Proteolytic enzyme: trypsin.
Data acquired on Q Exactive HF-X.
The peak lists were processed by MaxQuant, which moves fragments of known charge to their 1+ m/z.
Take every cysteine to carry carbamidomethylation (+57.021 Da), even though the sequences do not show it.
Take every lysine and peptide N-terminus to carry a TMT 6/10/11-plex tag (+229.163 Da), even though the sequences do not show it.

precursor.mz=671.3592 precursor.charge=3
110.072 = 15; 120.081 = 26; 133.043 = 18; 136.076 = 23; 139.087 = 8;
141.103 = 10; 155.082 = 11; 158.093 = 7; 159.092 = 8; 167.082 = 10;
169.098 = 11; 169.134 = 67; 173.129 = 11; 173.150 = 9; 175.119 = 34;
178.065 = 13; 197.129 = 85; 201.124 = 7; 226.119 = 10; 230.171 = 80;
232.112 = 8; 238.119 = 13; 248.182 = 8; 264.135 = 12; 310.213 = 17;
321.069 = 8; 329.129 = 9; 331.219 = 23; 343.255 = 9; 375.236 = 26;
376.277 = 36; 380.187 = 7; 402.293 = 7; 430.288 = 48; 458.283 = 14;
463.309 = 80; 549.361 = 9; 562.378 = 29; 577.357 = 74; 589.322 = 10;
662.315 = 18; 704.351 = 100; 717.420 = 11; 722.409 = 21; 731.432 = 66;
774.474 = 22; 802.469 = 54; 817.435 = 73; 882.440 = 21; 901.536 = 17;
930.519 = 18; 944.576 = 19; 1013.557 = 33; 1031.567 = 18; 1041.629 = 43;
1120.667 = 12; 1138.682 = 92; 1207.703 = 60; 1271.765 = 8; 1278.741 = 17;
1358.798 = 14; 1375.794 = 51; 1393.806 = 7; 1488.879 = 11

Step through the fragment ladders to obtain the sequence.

The precursor m/z of 671.3592 at charge 3+ translates to a neutral mass of 2011.056 Da.

y series read C-terminus first; origin at water plus a proton (19.018):
y1 376.277: +357.259 = K(+229.16)
y2 463.309: +87.032 = S
y3 562.378: +99.069 = V
y4 722.409: +160.031 = C(+57.02)
y5 882.440: +160.031 = C(+57.02)
From the last y ion to the whole peptide (MH+): 1129.62 = unidentified residues

b series, N-terminal end first, starting from the mass of a proton (1.007):
b2 458.283: +457.276 = a gap consistent with D + L/I, or E + V, or M + P, after taking off the terminal +229.16
b3 589.322: +131.039 = M
b4 704.351: +115.029 = D
b5 817.435: +113.084 = L/I
b6 930.519: +113.084 = L/I
b7 1031.567: +101.048 = T

Given the precursor mass, the b ion at 1031.567 and the y ion at 882.440 break bonds that are 99.06 apart: V

So far the sequence reads (457.276 Da)MDLLTVCCVSK, with masses in place of the unread parts. L stands for leucine or isoleucine, which have the same mass.

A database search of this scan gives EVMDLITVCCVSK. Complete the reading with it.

Gap 457.276 -> [TMT6plex]-EV (457.274)
Total: 2011.056 Da calculated, 2011.056 Da from the precursor.

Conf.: firm
Matched peaks:
  133.043 imm(C(cam))
  230.171 intact tag
  331.219 a1
  376.277 y1
  430.288 a2
  458.283 b2
  463.309 y2
  562.378 y3
  589.322 b3
  704.351 b4
  722.409 y4
  817.435 b5
  882.440 y5
  930.519 b6
  1013.557 b7-H2O
  1031.567 b7